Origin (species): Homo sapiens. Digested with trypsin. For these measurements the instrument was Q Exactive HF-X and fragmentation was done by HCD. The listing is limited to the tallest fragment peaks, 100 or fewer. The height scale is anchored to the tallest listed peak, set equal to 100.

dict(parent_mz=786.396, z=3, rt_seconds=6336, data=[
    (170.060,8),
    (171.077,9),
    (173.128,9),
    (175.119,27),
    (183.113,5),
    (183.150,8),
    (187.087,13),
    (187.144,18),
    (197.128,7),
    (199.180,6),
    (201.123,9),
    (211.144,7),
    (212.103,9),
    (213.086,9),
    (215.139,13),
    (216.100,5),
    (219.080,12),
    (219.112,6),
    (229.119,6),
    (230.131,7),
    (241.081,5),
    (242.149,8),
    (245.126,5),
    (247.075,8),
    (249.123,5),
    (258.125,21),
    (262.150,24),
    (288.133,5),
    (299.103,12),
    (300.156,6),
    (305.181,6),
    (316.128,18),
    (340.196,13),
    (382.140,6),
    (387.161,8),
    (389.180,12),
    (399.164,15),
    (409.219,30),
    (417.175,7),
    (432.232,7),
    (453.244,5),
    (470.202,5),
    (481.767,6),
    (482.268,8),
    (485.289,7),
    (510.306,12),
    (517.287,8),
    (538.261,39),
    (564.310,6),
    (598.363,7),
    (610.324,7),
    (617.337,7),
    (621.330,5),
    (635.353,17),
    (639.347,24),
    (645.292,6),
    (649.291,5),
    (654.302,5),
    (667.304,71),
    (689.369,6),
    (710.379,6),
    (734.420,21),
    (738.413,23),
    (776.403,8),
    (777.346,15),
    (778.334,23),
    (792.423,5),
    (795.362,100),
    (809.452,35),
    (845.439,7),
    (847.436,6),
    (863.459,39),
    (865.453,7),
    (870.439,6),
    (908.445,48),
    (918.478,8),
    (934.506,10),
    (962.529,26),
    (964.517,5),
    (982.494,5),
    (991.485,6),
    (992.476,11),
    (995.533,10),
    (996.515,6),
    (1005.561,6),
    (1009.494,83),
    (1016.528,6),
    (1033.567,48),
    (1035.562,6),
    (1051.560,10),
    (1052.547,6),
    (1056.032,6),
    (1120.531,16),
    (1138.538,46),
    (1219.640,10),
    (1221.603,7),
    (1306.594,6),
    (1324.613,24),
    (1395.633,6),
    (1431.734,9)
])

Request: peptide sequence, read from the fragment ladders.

The 3+ precursor ion, m/z 786.396, has neutral mass 2356.166 Da.

y series, reading in from the C-terminus, initial value water plus a proton (19.018):
y1 175.119: +156.101 = R
y2 262.150: +87.031 = S
y3 409.219: +147.069 = F
y4 538.261: +129.042 = E
y5 667.304: +129.043 = E
y6 795.362: +128.058 = Q
y7 908.445: +113.083 = L/I
y8 1009.494: +101.049 = T
y9 1138.538: +129.044 = E
y10 1324.613: +186.075 = W
MH+ exceeds the last y ion by 1032.56, corresponding to a gap, not read here

The b series goes from the N-terminus, and its starting value is a proton (1.007):
b(n) 564.310: +563.303 = a gap, not read here
b(n) 635.353: +71.043 = A
b(n) 734.420: +99.067 = V
b(n) 863.459: +129.039 = E
b(n) 962.529: +99.070 = V
b(n) 1033.567: +71.038 = A
b(n) 1219.640: +186.073 = W

Reading, N- to C-terminus: <gap 563.303>AVEVAWETLQEEFSR (unresolved stretches are given as masses). Read L as L or I.

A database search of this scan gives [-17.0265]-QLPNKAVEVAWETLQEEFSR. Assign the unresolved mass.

[-17.0265]-QLPNK accounts for the 563.303 gap (calc. 563.307).
Calculated mass 2356.170 Da; observed 2356.166 Da.

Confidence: 0.99
Fragment ions: 175.119 y1, 262.150 y2, 409.219 y3, 538.261 y4, 667.304 y5, 795.362 y6, 908.445 y7, 1009.494 y8, 1138.538 y9, 1324.613 y10, 564.310 b5, 635.353 b6, 734.420 b7, 863.459 b8, 432.232 b8++, 962.529 b9, 481.767 b9++, 1033.567 b10, 517.287 b10++, 1219.640 b11, 610.324 b11++, 245.126 y2-NH3, 649.291 y5-H2O, 777.346 y6-H2O, 778.334 y6-NH3, 389.180 y6-H2O++, 991.485 y8-H2O, 992.476 y8-NH3, 1120.531 y9-H2O, 1306.594 y10-H2O, 654.302 y10-NH3++, 617.337 b6-H2O, 1016.528 b10-NH3, 1431.734 b13-H2O, 197.128 a2, 183.150 LP-CO internal, 187.144 TL-CO internal, 201.123 VE-CO internal, 211.144 LP internal, 212.103 PN internal, 215.139 TL internal, 229.119 VE internal, 242.149 LQ internal, 258.125 AW internal, 288.133 WE-CO internal, 300.156 AVE internal, 316.128 WE internal, 340.196 PNK internal, 399.164 WET-H2O internal, 417.175 WET internal, 510.306 PNKAV internal, 639.347 PNKAVE internal, 482.268 b9++ M+1